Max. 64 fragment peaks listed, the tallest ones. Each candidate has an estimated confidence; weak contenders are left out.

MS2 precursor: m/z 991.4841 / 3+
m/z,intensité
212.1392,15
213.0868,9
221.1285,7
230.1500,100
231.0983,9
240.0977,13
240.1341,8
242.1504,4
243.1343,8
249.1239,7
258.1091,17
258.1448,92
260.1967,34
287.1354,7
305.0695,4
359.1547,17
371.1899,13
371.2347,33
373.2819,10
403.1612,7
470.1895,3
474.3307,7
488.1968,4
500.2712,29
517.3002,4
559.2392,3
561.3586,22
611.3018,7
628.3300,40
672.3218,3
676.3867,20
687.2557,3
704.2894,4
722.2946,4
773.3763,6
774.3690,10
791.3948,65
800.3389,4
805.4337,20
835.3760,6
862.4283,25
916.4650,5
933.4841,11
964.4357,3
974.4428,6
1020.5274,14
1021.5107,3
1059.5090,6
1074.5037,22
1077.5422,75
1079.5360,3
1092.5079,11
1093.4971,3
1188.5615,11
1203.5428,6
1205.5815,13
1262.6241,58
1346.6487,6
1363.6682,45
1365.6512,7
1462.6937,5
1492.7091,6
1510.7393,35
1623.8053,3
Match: (cam)-SLLEQYAETEQLFTGQGSQEDSTILK (75%)
What each peak is: 260.1967 = y2, 373.2819 = y3, 474.3307 = y4, 561.3586 = y5, 676.3867 = y6, 805.4337 = y7, 933.4841 = y8, 1020.5274 = y9, 1077.5422 = y10, 1205.5815 = y11, 1262.6241 = y12, 1363.6682 = y13, 1510.7393 = y14, 1623.8053 = y15, 258.1448 = b2, 371.2347 = b3, 500.2712 = b4, 628.3300 = b5, 791.3948 = b6, 862.4283 = b7, 1092.5079 = b9, 1462.6937 = b12, 916.4650 = y8-17, 1188.5615 = y11-17, 1346.6487 = y13-17, 1492.7091 = y14-18, 240.1341 = b2-18, 611.3018 = b5-17, 773.3763 = b6-18, 774.3690 = b6-17, 974.4428 = b8-17, 1074.5037 = b9-18, 1203.5428 = b10-18, 230.1500 = a2, 213.0868 = int ET-18, 221.1285 = int FT-28, 231.0983 = int ET, 240.0977 = int EQ-18, 242.1504 = int QL, 243.1343 = int LE, 249.1239 = int FT, 258.1091 = int EQ, 287.1354 = int TGQ, 359.1547 = int TEQ, 371.1899 = int LEQ, 488.1968 = int ETEQ

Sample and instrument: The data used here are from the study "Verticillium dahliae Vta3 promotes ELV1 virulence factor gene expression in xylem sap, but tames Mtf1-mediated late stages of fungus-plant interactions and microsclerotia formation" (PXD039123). Source species: Verticillium dahliae JR2. Recorded for this sample: strain: JR2; material: mycelium; medium: potato dextrose medium; time: 5 days growth; extract: GFP-Trap pull-down eluate. Digestion: trypsin. Instrument: Q Exactive HF. Multiply charged fragments may be listed at their singly charged m/z, since the data were charge-deconvoluted.